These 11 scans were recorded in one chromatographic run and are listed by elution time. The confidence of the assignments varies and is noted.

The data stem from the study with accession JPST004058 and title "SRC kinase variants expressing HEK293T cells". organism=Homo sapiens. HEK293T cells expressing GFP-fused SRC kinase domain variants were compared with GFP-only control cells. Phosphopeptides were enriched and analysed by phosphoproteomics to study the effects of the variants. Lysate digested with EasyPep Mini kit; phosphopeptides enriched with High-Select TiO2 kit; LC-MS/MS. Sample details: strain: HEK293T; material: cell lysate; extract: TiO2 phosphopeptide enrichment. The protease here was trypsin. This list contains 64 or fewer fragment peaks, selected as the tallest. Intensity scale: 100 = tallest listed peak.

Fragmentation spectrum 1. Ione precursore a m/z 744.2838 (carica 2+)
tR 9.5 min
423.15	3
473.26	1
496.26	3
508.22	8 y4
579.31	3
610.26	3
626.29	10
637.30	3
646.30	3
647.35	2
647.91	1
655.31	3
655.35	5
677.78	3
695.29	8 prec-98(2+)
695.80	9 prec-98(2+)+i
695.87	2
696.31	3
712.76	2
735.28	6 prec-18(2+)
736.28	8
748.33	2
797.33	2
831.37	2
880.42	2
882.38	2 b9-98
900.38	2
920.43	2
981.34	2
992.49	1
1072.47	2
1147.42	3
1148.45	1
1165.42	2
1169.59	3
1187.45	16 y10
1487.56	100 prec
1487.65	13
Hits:
1. GNEPGSDRS(ph)PS(ph)PK - tentative
2. GNEPGS(ph)DRSPS(ph)PK - doubtful

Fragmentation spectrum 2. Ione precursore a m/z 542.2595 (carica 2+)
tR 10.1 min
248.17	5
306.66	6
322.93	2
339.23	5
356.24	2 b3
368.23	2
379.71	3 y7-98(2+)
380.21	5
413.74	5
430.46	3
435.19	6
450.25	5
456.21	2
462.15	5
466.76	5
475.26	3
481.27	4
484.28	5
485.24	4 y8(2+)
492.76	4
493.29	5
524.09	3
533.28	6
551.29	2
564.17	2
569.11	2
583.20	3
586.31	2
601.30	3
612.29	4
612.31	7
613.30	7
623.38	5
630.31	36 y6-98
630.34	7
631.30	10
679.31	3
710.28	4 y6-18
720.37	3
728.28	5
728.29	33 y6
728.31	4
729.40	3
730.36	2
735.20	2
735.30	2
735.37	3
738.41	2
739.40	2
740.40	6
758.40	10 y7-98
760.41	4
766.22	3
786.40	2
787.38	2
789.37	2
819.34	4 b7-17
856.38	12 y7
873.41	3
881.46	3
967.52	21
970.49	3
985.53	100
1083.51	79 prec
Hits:
1. NLKPSS(ph)ETK - tentative
2. NLKPS(ph)SETK - doubtful
3. NLKPSSET(ph)K - doubtful

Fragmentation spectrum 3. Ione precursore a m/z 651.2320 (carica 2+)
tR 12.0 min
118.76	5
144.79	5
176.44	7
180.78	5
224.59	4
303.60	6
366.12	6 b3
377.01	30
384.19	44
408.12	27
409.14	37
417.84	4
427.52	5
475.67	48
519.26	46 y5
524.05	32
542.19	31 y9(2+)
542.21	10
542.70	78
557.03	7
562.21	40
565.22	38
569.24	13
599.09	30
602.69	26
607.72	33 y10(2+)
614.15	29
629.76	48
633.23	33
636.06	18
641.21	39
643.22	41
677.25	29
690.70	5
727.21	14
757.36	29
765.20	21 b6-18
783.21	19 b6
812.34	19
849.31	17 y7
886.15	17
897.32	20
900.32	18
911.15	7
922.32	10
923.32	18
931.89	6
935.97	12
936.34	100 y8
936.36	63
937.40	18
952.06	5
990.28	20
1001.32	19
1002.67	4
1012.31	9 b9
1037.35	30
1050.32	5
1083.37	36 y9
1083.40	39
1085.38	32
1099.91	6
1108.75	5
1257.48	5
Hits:
1. SMM(ox)SSY(ph)SAADR - confident
Calculated monoisotopic mass: 1300.4465 Da; Cleavages seen: 6 of 10

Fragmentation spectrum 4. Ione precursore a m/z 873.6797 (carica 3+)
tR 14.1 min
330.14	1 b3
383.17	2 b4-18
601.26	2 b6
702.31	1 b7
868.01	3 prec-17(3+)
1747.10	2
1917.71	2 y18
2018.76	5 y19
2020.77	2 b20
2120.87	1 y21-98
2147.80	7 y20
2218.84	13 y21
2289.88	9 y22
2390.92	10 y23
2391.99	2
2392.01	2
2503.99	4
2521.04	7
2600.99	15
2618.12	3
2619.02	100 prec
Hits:
1. NNTAAETEDDESDGEDRGGGTS(ph)GVR - tentative
2. NNTAAETEDDESDGEDRGGGT(ph)SGVR - doubtful
3. NNTAAETEDDES(ph)DGEDRGGGTSGVR - doubtful

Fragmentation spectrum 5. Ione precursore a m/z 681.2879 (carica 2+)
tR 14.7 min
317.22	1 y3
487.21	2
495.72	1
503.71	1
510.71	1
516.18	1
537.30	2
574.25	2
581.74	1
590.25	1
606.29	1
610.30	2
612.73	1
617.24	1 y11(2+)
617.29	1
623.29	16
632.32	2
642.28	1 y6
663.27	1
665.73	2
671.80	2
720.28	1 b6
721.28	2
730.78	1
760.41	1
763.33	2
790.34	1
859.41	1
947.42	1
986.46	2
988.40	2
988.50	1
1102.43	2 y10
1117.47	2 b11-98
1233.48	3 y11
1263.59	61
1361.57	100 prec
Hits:
1. KMDETDASS(ph)AVK - tentative
2. KMDETDAS(ph)SAVK - tentative

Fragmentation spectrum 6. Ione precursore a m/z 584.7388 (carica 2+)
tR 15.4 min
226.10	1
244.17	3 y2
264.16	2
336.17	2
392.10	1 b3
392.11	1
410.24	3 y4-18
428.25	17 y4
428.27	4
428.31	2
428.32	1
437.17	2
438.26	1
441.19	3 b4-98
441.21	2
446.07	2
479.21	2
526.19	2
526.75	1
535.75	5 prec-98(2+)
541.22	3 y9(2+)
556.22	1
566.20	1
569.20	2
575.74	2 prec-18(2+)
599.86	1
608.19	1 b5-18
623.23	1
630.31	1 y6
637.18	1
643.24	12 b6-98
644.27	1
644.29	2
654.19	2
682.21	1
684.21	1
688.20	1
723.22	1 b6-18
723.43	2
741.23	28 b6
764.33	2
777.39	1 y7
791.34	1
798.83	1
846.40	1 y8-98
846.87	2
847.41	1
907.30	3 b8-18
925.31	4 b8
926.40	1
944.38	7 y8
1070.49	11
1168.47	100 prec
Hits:
1. SHS(ph)FSDPSPK - confident
Calculated monoisotopic mass: 1167.4598 Da; Cleavages seen: 6 of 9

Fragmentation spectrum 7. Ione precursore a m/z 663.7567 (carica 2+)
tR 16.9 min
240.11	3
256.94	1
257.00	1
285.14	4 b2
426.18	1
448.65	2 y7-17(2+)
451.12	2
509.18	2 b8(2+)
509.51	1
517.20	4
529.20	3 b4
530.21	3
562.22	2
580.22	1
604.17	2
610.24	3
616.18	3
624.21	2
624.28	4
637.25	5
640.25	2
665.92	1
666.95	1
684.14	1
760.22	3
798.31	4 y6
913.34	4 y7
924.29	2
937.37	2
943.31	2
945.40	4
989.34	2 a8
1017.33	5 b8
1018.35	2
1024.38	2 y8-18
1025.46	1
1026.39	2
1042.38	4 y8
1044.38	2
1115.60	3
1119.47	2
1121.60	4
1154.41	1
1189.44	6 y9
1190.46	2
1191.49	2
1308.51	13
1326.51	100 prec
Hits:
1. HFEDTSY(ph)GYK - leaning
2. HFEDTSYGY(ph)K - doubtful

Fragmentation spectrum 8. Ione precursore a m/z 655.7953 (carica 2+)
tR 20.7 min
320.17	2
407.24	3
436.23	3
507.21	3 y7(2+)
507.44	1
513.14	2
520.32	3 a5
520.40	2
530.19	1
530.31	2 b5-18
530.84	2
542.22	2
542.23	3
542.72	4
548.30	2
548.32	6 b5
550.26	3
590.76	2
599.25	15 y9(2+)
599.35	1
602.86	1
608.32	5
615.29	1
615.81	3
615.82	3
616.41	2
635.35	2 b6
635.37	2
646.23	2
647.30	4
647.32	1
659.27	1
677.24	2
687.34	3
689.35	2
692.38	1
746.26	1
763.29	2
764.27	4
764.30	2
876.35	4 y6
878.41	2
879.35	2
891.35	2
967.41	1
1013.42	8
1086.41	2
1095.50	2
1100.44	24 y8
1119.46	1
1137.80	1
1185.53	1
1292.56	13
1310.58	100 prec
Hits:
1. LPSHLSEY(ph)ER - confident
Calculated monoisotopic mass: 1309.5704 Da; Cleavages seen: 6 of 9

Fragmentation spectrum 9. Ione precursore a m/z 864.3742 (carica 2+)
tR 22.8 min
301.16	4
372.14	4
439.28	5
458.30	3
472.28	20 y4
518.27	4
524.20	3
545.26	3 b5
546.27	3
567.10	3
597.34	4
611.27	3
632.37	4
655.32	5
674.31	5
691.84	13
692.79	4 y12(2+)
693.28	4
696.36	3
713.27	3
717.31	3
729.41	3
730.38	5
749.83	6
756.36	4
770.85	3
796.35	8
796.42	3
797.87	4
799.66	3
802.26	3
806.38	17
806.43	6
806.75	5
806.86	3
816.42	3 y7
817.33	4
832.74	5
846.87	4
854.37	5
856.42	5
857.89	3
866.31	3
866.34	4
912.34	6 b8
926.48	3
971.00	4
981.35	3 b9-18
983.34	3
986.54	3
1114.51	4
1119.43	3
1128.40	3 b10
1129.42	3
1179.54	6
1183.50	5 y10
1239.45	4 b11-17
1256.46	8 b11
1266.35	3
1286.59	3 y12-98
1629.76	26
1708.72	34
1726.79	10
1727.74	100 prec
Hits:
1. TELNSS(ph)AESEQPLDK - fairly confident
Calculated monoisotopic mass: 1726.7299 Da; Cleavages seen: 5 of 14

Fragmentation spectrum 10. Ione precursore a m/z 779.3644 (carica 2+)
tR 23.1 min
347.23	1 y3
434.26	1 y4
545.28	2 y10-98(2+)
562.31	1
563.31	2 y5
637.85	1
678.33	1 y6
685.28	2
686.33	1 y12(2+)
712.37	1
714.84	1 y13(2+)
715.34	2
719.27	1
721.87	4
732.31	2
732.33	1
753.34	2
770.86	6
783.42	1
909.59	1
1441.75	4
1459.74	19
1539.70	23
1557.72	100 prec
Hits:
1. EGALS(ph)RVSDESLSK - tentative
2. EGALSRVS(ph)DESLSK - doubtful

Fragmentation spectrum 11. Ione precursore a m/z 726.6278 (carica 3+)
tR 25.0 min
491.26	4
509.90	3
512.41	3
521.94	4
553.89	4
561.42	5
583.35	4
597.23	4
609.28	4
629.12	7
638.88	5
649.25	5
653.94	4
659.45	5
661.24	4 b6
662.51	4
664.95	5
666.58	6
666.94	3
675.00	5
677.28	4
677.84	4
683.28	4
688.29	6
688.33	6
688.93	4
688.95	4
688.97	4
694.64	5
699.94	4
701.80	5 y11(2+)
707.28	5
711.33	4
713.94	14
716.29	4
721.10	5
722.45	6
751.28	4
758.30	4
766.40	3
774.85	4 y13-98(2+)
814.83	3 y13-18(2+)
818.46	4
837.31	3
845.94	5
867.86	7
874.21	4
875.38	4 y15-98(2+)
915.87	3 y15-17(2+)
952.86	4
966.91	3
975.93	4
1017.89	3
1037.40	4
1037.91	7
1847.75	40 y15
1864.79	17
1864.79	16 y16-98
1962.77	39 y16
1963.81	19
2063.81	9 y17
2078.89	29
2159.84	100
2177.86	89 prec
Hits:
1. NTDNSEDS(ph)RAEDNFNLEK - fairly confident
Calculated monoisotopic mass: 2176.8546 Da; Cleavages seen: 5 of 17